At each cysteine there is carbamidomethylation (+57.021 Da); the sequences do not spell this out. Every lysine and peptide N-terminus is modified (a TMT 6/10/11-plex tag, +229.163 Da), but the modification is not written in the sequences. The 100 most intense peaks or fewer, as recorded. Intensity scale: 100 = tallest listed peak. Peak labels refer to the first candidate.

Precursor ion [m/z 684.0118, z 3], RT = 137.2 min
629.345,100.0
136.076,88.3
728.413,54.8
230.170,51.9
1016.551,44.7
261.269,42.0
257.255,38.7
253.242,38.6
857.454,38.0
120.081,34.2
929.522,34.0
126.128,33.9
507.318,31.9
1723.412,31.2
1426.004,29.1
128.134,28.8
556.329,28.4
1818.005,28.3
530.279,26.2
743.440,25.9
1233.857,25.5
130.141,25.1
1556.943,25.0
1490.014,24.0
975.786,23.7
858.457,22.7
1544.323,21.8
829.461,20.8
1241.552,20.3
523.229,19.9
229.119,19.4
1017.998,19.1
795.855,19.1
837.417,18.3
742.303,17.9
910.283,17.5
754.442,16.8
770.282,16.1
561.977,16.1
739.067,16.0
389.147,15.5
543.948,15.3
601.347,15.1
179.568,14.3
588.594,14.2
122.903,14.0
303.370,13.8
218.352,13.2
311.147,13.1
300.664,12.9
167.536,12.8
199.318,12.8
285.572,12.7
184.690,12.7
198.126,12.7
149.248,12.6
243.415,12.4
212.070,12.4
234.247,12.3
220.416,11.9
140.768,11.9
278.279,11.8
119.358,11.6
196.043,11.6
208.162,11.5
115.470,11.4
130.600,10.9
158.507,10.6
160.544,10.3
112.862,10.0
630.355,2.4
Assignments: 507.318 is y2, 530.279 is b3, 629.345 is b4, 728.413 is b5, 857.454 is b6, 601.347 is a4, 829.461 is a6, 120.081 is imm(F), 136.076 is imm(Y), 230.170 is whole tag, 126.128 is reporter, 128.134 is reporter, 130.141 is reporter, 858.457 is b6 M+1
Likeliest peptide: NEGVVEFSSYSDMK (confidence 90%)
Modified residues: only the fixed ones
Formula: C84[13C]8H142N18[15N]2O30S
Calculated monoisotopic mass: 2049.0131 Da
Mass error: +0.3 ppm
Share of listed intensity explained: 35%
Cleavages seen: 5 of 13
Observed mass: 2049.014 Da
Order not fixed by the main ion series: N1-G3, F7-D12, M13-K14

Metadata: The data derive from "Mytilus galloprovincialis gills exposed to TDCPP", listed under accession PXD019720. Source species: Mytilus galloprovincialis. The sample: run type: fraction series; material: gills; mixed conditions: control, solvent control (acetone) and TDCPP 10 µg/L at 7 and 28 days; extract: high pH reversed-phase peptide fraction; fraction: fraction 3. Protease: trypsin. The spectra were recorded on LTQ Orbitrap Elite.